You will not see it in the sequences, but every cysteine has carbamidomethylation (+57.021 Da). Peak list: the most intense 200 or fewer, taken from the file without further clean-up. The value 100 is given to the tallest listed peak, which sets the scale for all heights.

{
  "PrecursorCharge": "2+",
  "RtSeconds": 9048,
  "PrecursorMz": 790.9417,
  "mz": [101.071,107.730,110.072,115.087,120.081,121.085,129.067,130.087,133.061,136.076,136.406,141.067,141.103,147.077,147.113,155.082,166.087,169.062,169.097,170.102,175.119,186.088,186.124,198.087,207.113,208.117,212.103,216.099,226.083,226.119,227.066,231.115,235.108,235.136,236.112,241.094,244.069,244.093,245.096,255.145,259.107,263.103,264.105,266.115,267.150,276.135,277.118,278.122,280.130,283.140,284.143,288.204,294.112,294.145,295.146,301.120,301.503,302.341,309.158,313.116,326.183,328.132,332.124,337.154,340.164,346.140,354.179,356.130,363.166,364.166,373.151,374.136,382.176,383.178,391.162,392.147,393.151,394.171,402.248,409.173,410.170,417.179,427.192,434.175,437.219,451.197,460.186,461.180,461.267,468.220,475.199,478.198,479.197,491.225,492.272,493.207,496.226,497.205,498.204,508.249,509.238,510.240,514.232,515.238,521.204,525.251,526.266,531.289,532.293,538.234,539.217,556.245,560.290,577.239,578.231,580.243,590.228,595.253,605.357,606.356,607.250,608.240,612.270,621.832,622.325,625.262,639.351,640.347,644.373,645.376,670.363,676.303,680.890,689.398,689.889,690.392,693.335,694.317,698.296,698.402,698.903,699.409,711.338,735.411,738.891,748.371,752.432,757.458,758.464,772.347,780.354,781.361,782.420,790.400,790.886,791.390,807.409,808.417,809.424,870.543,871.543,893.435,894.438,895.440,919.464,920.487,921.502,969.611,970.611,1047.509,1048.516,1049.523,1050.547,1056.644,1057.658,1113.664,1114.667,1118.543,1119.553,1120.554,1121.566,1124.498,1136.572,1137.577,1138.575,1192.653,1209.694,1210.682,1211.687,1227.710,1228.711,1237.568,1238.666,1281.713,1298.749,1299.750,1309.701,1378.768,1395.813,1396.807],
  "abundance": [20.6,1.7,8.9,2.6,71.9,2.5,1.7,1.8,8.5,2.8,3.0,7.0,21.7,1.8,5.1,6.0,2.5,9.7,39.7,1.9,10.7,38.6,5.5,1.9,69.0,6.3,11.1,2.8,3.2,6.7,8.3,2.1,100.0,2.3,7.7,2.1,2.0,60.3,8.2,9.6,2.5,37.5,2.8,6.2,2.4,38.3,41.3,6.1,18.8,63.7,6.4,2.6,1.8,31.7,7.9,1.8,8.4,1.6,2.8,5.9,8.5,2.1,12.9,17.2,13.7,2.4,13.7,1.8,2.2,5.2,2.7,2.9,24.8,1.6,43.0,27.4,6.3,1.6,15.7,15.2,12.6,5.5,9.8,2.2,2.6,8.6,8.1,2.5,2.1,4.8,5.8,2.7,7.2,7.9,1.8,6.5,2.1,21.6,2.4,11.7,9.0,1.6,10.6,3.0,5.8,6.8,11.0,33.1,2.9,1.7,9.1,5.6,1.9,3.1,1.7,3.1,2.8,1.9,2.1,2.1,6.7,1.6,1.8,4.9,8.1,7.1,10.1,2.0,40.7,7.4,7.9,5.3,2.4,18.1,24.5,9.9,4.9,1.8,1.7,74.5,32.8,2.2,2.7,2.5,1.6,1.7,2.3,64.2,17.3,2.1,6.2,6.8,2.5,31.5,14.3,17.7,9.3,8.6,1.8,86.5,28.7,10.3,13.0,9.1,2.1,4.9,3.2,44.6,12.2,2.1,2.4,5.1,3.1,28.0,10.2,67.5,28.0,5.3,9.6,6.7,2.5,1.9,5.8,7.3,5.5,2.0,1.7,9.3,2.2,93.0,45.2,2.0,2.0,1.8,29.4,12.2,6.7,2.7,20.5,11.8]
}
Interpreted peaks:
141.103 int. PA-CO
169.062 b2-NH3
169.097 int. PA
170.102 int. PA isotope
175.119 y1
186.088 b2
212.103 int. NP
216.099 int. EN-CO
226.083 int. EN-H2O
241.094 int. NGS-H2O
244.093 int. EN
245.096 int. EN isotope
255.145 a3
259.107 int. NGS
266.115 b3-NH3
283.140 b3
284.143 b3 isotope
288.204 y2
326.183 a4
337.154 b4-NH3
340.164 int. PANG
354.179 b4
402.248 y3
427.192 int. PANGS
451.197 b5-NH3
468.220 b5
526.266 int. PANGSV
531.289 y4
532.293 y4 isotope
595.253 b7-NH3
605.357 y11-H2O 2+
612.270 b7
644.373 y5
645.376 y5 isotope
689.398 y13-H2O 2+
689.889 y13-NH3 2+
690.392 y13-NH3 2+ isotope
693.335 b8-H2O
694.317 b8-NH3
698.402 y13 2+
698.903 y13 2+ isotope
699.409 y13 2+ 2nd isotope
711.338 b8
757.458 y6
758.464 y6 isotope
807.409 b9-NH3
808.417 b9-NH3 isotope
809.424 b9-NH3 2nd isotope
870.543 y7
871.543 y7 isotope
920.487 b10-NH3
969.611 y8
970.611 y8 isotope
1056.644 y9
1113.664 y10
1114.667 y10 isotope
1209.694 y11-H2O
1210.682 y11-NH3
1211.687 y11-NH3 isotope
1227.710 y11
1228.711 y11 isotope
1281.713 y12-NH3
1298.749 y12
1299.750 y12 isotope
1378.768 y13-NH3
Candidates:
- ANPANGSVILLENLR | 99%
Modifications: none | Chemical formula: C68H117N21O22 | Precursor error: +0.4 ppm | Cleavages seen: 13 of 14 | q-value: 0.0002 | Source protein: Phosphoglycerate kinase (PGK, P51903) | Observed mass: 1579.869 Da | Peptide ends: one end was not made by the enzyme | Order not fixed by the main ion series: A1-N2

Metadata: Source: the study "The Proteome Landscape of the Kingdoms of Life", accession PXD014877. The sample: organism: Gallus gallus; fraction: high-pH fraction 7. The digestion used trypsin. Recorded with HCD fragmentation (instrument: Q Exactive).